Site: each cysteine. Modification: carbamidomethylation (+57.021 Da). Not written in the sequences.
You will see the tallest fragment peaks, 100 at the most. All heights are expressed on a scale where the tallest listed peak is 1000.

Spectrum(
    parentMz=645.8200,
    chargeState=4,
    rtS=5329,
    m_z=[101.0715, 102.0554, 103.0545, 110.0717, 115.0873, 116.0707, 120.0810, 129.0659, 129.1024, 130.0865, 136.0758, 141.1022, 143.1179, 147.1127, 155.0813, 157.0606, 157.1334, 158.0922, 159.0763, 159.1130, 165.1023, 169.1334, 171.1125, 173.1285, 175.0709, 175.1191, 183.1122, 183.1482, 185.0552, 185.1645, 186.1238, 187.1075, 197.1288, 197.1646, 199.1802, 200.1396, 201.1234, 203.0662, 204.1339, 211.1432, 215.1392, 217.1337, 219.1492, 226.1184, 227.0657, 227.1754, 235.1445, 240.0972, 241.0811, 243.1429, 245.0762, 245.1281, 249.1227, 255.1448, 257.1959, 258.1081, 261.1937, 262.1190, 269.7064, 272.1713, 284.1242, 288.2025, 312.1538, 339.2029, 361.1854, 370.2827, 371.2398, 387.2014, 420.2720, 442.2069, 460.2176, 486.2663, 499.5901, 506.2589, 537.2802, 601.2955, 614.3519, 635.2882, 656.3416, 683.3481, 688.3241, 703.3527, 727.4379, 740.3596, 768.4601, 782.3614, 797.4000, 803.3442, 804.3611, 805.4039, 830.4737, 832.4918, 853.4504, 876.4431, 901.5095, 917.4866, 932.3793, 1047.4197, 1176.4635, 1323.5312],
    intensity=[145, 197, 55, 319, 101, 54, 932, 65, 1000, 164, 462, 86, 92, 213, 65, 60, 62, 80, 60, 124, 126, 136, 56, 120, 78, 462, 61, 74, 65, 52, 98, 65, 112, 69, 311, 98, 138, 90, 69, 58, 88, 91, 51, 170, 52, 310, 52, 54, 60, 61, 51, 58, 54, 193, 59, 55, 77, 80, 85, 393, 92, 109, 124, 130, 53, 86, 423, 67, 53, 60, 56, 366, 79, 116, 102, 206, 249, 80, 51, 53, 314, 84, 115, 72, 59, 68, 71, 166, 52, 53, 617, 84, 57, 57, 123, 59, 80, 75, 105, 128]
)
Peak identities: 175.1191 (y1), 272.1713 (y2), 371.2398 (y3), 186.1238 (y3²⁺), 486.2663 (y4), 601.2955 (y5), 688.3241 (y6), 803.3442 (y7), 1047.4197 (y9), 1176.4635 (y10), 1323.5312 (y11), 257.1959 (b2), 129.1024 (b2²⁺), 370.2827 (b3), 768.4601 (b7), 158.0922 (y1-NH3), 255.1448 (y2-NH3), 312.1538 (int(PVD)), 361.1854 (int(VFN)), 537.2802 (int(FNKF)), 102.0554 (imm. E), 120.0810 (imm. F)
Sequence: KKLPVDSVFNKFEDEDSDDVPR at M+1
P(correct): 65%
Other contenders: KKLPVDSVFN(+0.98)KFEDEDSDDVPR (prob. 25%)
The 1 Da shift has two readings: isotope or deamidation.
Protein: RNA-binding protein 25 (RBM25, P49756) | Taxon: Homo sapiens | Observed mass: 2579.251 Da (M+1 peak)

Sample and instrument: The sample originates from Homo sapiens. Conditions of this sample: material: peripheral blood mononuclear cells; treatment: untreated control; extract: nuclear proteins; method: Q Exactive LC-MS/MS. The proteins underwent trypsin digestion. Fragmentation type: HCD.